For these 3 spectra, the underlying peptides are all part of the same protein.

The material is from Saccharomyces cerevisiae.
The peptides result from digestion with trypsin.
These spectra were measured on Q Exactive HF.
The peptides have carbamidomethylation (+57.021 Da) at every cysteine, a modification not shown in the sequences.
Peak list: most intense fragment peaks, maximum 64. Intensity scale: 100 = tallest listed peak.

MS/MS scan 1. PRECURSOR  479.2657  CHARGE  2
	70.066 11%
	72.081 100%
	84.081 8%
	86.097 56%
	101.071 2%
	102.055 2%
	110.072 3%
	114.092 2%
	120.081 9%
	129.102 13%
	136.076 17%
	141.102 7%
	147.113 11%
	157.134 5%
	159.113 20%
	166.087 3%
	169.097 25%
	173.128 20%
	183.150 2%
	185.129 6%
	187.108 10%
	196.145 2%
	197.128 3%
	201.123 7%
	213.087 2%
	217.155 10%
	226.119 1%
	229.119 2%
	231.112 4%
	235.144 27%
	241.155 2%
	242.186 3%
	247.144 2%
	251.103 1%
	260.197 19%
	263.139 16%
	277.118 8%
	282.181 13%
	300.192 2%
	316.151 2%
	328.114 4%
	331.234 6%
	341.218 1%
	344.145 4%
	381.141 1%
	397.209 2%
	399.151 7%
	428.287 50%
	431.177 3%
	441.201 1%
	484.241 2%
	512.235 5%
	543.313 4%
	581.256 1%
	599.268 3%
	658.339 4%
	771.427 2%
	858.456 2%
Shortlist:
#1 VSLDDPALK, probability 99%
Identified fragments:
- 70.066: imm P
- 72.081: imm V
- 84.081: imm K-NH3
- 86.097: imm L/I
- 129.102: y1-H2O
- 147.113: y1
- 157.134: int. AL-CO
- 159.113: a2
- 169.097: b2-H2O
- 173.128: int. SL-CO
- 185.129: int. AL
- 187.108: b2
- 201.123: int. SL
- 213.087: int. DP
- 229.119: int. LD
- 242.186: y2-H2O
- 260.197: y2
- 282.181: b3-H2O
- 300.192: b3
- 316.151: int. SLD
- 328.114: int. DDP
- 331.234: y3
- 344.145: int. LDD
- 397.209: b4-H2O
- 399.151: int. DDPA
- 428.287: y4
- 431.177: int. SLDD
- 441.201: int. LDDP
- 512.235: b5-H2O
- 543.313: y5
- 658.339: y6
- 771.427: y7
- 858.456: y8

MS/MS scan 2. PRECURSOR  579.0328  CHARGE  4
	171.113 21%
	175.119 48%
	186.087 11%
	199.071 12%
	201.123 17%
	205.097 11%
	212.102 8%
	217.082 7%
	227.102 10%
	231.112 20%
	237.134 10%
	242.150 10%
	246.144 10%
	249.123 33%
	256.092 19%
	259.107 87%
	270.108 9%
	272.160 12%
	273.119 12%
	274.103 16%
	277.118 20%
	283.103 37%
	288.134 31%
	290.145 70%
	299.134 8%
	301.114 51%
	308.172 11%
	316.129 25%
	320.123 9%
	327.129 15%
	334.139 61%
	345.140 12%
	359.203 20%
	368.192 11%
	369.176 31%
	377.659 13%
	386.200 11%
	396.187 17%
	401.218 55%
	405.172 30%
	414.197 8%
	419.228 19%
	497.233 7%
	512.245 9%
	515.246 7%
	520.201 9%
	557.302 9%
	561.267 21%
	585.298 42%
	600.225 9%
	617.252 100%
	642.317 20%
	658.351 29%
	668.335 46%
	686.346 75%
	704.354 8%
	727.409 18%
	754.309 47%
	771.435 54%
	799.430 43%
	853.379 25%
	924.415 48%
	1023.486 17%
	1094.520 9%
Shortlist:
#1 TTRPETIFGDTAVAVHPDDDR, probability 99%
Identified fragments:
- 171.113: int. AV
- 175.119: y1
- 199.071: int. DT-H2O
- 205.097: int. FG
- 217.082: int. DT
- 227.102: int. PE
- 237.134: int. VH
- 242.150: int. AVA
- 256.092: int. GDT-H2O
- 272.160: int. TAV
- 273.119: y2-NH3
- 274.103: int. GDT
- 290.145: y2
- 308.172: int. AVH
- 320.123: int. FGD
- 345.140: int. GDTA
- 359.203: b3
- 377.659: y6^2
- 405.172: y3
- 419.228: int. TIFG
- 512.245: y9^2
- 520.201: y4
- 557.302: a5
- 585.298: b5
- 600.225: y5-NH3
- 617.252: y5
- 658.351: a6
- 668.335: b6-H2O
- 686.346: b6
- 754.309: y6
- 771.435: a7
- 799.430: b7
- 853.379: y7
- 924.415: y8
- 1023.486: y9
- 1094.520: y10

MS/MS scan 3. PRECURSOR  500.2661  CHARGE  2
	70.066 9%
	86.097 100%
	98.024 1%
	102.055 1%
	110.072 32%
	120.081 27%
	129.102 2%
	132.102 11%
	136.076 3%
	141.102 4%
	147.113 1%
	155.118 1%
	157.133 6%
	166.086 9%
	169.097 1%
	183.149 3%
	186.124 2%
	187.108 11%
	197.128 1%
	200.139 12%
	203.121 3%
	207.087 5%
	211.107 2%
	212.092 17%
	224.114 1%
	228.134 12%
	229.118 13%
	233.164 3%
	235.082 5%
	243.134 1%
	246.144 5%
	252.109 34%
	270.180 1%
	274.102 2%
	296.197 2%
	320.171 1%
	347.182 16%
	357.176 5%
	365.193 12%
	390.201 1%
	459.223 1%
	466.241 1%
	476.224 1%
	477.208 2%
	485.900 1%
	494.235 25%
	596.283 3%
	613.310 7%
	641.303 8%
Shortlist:
#1 HNLEFINI, probability 99%
Identified fragments:
- 86.097: imm L/I
- 102.055: imm E
- 110.072: imm H
- 120.081: imm F
- 132.102: y1
- 224.114: a2
- 228.134: y2-H2O
- 229.118: y2-NH3
- 235.082: b2-NH3
- 243.134: int. LE
- 246.144: y2
- 252.109: b2
- 347.182: b3-H2O
- 357.176: int. NLE
- 365.193: b3
- 390.201: int. LEF
- 466.241: a4
- 476.224: b4-H2O
- 477.208: b4-NH3
- 494.235: b4
- 613.310: a5
- 641.303: b5

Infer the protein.
Valine--tRNA ligase, mitochondrial (VAS1, P07806).

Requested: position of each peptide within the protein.
VSLDDPALK (138-146), TTRPETIFGDTAVAVHPDDDR (379-399), HNLEFINI (452-459).

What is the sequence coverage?
They cover 3% of the protein, 38 of its 1104 residues.